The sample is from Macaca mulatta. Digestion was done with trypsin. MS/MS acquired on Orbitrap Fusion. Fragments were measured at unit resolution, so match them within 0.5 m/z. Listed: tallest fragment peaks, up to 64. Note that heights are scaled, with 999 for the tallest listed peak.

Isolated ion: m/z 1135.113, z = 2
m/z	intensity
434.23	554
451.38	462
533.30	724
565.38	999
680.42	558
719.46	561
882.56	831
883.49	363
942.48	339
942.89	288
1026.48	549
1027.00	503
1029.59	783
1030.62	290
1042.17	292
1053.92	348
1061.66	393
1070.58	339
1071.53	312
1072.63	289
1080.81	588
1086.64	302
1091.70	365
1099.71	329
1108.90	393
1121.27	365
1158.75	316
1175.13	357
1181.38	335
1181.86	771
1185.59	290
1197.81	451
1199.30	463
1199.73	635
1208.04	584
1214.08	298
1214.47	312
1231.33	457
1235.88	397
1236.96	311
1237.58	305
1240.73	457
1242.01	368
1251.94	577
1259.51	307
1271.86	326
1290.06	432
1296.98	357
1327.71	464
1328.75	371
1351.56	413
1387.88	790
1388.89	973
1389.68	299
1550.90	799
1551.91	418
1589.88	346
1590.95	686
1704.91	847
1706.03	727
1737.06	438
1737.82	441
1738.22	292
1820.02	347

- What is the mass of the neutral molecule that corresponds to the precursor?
  Subtract 1.00728 from the m/z and multiply the result by 2: 2268.211 Da.

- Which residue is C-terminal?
  K, lysine.

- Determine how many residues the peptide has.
  Length: 13 residues.

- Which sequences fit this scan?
  [TMTpro]-EVWYFGLQYVDNK[TMTpro]
Probability: 99%

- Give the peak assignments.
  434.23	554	b1
451.38	462	y1
533.30	724	b2
565.38	999	y2
680.42	558	y3
719.46	561	b3
882.56	831	b4
883.49	363	b4 M+1
942.48	339	y5
942.89	288	unassigned
1026.48	549	unassigned
1027.00	503	unassigned
1029.59	783	b5
1030.62	290	b5 M+1
1042.17	292	unassigned
1053.92	348	unassigned
1061.66	393	unassigned
1070.58	339	y6
1071.53	312	unassigned
1072.63	289	unassigned
1080.81	588	unassigned
1086.64	302	b6
1091.70	365	unassigned
1099.71	329	unassigned
1108.90	393	unassigned
1121.27	365	unassigned
1158.75	316	unassigned
1175.13	357	unassigned
1181.38	335	unassigned
1181.86	771	unassigned
1185.59	290	unassigned
1197.81	451	unassigned
1199.30	463	unassigned
1199.73	635	b7
1208.04	584	unassigned
1214.08	298	unassigned
1214.47	312	unassigned
1231.33	457	unassigned
1235.88	397	unassigned
1236.96	311	unassigned
1237.58	305	unassigned
1240.73	457	y8
1242.01	368	unassigned
1251.94	577	unassigned
1259.51	307	unassigned
1271.86	326	unassigned
1290.06	432	unassigned
1296.98	357	unassigned
1327.71	464	b8
1328.75	371	b8 M+1
1351.56	413	unassigned
1387.88	790	y9
1388.89	973	unassigned
1389.68	299	unassigned
1550.90	799	y10
1551.91	418	y10 M+1
1589.88	346	b10
1590.95	686	unassigned
1704.91	847	b11
1706.03	727	b11 M+1
1737.06	438	y11
1737.82	441	unassigned
1738.22	292	unassigned
1820.02	347	unassigned